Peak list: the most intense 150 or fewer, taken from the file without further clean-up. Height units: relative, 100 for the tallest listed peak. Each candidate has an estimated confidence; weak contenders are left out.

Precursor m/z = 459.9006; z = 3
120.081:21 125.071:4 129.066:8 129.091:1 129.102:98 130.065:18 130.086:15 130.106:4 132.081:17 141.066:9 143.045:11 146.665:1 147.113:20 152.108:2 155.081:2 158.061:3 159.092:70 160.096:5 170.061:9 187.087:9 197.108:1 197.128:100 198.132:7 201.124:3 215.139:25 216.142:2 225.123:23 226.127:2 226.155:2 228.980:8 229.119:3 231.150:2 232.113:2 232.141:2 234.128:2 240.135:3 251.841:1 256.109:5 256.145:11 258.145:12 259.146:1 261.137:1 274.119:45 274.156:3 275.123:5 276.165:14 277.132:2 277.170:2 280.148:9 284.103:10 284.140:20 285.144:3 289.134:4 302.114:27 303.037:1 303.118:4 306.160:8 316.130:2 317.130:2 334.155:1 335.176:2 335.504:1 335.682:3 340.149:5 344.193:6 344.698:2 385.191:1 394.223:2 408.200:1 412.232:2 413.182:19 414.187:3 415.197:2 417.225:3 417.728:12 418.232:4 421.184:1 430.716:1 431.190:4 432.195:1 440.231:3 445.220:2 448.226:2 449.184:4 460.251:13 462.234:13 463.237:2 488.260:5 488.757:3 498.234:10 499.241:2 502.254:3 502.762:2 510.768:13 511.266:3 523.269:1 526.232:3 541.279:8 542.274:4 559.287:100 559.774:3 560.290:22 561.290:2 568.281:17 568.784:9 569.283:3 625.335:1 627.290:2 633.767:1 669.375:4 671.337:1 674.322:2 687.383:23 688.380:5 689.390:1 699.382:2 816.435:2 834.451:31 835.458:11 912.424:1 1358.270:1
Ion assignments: 559.287 y4, 129.102 y1-H2O, 159.092 W immonium, 274.119 DW-CO internal, 834.451 y6, 302.114 DW internal, 215.139 a2, 687.383 y5, 225.123 b2-H2O, 560.290 y4 M+1, 120.081 F immonium, 284.140 PW internal, 147.113 y1, 413.182 PWE internal, 568.281 y8 2+, 130.086 y1-NH3, 510.768 y7 2+, 462.234 y3, 258.145 y2-H2O, 417.728 y6 2+, 835.458 y6 M+1, 256.145 PW-CO internal, 568.784 y8 2+ M+1, 280.148 y4 2+, 541.279 y4-H2O, 306.160 WF-CO internal, 344.193 y5 2+, 160.096 W immonium M+1, 275.123 DW-CO internal M+1, 340.149 b3-H2O, 418.232 y6 2+ M+1, 449.184 DWF internal, 669.375 y5-H2O, 130.106 y1-H2O M+1, 303.118 DW internal M+1, 502.254 y7-NH3 2+, 335.682 y5-NH3 2+, 201.124 LD-CO internal, 526.232 b4-H2O, 511.266 y7 2+ M+1, 414.187 PWE internal M+1, 569.283 y8 2+ M+2, 285.144 PW internal M+1, 229.119 LD internal, 559.774 y8-NH3 2+, 561.290 y4 M+2, 316.130 WE internal, 344.698 y5 2+ M+1, 415.197 LDW internal, 412.232 KPW internal, 463.237 y3 M+1, 216.142 a2 M+1, 816.435 y6-H2O, 226.155 KP internal, 226.127 b2-H2O M+1, 334.155 WF internal, 259.146 y2-H2O M+1
Peptide candidates:
1) ELDWFKPWEK, 0.80
2) EIDWFKPWEK, 0.20
The I/L forms fit the peaks equally well.

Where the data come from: Experimental condition: organism: Metallosphaera javensis; material: whole cells; treatment: none (host monoculture). Protease used: trypsin. The measurements used Orbitrap Exploris 480 as the mass spectrometer and HCD for fragmentation.